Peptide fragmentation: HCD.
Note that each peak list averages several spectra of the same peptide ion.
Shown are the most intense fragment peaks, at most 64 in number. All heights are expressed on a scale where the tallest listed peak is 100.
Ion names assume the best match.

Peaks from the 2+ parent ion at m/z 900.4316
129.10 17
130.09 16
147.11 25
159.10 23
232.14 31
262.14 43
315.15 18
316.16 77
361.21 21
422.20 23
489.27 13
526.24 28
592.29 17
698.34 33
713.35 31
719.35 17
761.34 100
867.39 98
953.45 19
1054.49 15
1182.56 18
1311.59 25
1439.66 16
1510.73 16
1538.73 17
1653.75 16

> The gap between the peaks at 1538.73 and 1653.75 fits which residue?
For a gap of 115.02, the match is aspartate (D), with residue mass 115.03.

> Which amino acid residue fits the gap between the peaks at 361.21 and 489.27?
The difference is 128.06, which corresponds to glutamine (Q), residue mass 128.06.

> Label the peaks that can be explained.
147.11: y1
262.14: y2
361.21: y3
489.27: y4
719.35: b6
953.45: b8
1054.49: b9
1182.56: b10
1311.59: b11
1439.66: b12
1538.73: b13
1653.75: b14
129.10: y1-H2O
130.09: y1-NH3
1510.73: a13

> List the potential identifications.
1. AQREYASFTQEQVDK: firm, 99%

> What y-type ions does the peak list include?
y1, y2, y3 and y4.

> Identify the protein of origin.
Bifunctional aldehyde-alcohol dehydrogenase AdhE (adhE, P0A9Q7), residues 19 to 33.

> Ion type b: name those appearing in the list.
b6, b8, b9, b10, b11, b12, b13 and b14.

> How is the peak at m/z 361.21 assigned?
Peak at m/z 361.21, assigned y3: the last 3 residues (VDK), charge 1+.